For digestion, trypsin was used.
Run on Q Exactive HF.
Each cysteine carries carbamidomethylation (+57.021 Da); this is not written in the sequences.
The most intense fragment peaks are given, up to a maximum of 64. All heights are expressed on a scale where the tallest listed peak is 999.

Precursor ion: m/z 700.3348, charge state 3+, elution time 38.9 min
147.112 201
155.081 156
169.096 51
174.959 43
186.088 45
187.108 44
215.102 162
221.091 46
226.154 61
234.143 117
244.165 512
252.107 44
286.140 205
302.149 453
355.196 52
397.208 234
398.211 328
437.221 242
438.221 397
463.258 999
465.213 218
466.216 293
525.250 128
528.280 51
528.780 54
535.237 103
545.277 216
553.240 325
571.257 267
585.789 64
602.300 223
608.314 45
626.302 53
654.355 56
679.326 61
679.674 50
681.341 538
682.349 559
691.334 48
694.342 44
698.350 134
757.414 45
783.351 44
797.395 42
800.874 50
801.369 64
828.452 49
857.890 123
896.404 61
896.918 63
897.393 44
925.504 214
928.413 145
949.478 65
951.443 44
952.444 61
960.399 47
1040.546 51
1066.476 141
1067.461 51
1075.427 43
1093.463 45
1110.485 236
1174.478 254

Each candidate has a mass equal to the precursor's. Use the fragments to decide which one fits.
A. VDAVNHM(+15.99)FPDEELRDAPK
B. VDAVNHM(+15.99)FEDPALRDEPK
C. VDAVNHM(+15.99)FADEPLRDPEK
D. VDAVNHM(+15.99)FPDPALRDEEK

(B)

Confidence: very high
Assignments: 463.258: y8++ | 682.349: internal-PALRDE | 244.165: y2 | 1174.478: b10 | 1110.485: b10-CH4SO | 397.208: internal-DPAL | 925.504: y8 | 286.140: b3 | 147.112: y1 | 215.102: b2 | 928.413: b16++ | 857.890: y14++ | 801.369: y13++ isotope | 226.154: y2-H2O | 355.196: y3-H2O | 1040.546: y9 | 800.874: y13++ | 828.452: y7 | 757.414: y6 | 187.108: y3++ | 783.351: b7 | 694.342: precursor-H2O+++